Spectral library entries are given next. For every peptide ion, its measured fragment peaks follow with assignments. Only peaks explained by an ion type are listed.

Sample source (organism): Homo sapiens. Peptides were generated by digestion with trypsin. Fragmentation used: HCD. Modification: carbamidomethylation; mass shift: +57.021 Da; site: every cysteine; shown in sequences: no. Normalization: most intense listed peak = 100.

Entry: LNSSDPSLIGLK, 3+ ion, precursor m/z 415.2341
911.518 ... 5 [y9-H2O]
842.503 ... 4 [y8]
824.492 ... 11 [y8-H2O]
814.394 ... 6 [b8]
727.470 ... 17 [y7]
709.462 ... 29 [y7-H2O]
701.310 ... 14 [b7]
683.302 ... 24 [b7-H2O]
630.419 ... 27 [y6]
612.410 ... 8 [y6-H2O]
543.388 ... 59 [y5]
517.227 ... 36 [b5]
500.204 ... 7 [b5-NH3]
499.217 ... 14 [b5-H2O]
430.303 ... 100 [y4]
404.141 ... 7 [int NSSD]
364.240 ... 5 [y7++]
317.219 ... 85 [y3]
315.166 ... 7 [b3]
290.099 ... 6 [int SSD]
284.197 ... 12 [int LIG]
272.088 ... 12 [int SSD-H2O]
260.197 ... 15 [y2]
228.135 ... 37 [b2]
227.176 ... 9 [int LI]
213.087 ... 4 [int DP]
211.108 ... 15 [b2-NH3]
202.083 ... 12 [int NS]
200.139 ... 5 [a2]
199.181 ... 15 [int LI-CO]
185.092 ... 5 [int PS]
175.072 ... 6 [int SS]
174.088 ... 6 [int NS-CO]
171.113 ... 3 [int IG]
167.082 ... 5 [int PS-H2O]
157.061 ... 10 [int SS-H2O]
147.113 ... 40 [y1]
147.077 ... 7 [int SS-CO]
143.118 ... 6 [int IG-CO]
130.087 ... 17 [y1-NH3]
129.103 ... 22 [y1-H2O]
Assignment confidence: very high, 99%

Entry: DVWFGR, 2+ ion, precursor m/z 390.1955
565.288 ... 100 [y4]
379.208 ... 42 [y3]
362.181 ... 4 [y3-NH3]
334.155 ... 3 [int WF]
306.160 ... 7 [int WF-CO]
283.147 ... 2 [y4++]
274.634 ... 29 [y4-NH3++]
232.140 ... 12 [y2]
215.100 ... 8 [b2]
187.108 ... 94 [a2]
175.119 ... 11 [y1]
159.092 ... 31 [immonium W]
158.093 ... 3 [y1-NH3]
120.081 ... 6 [immonium F]
Assignment confidence: high, 85%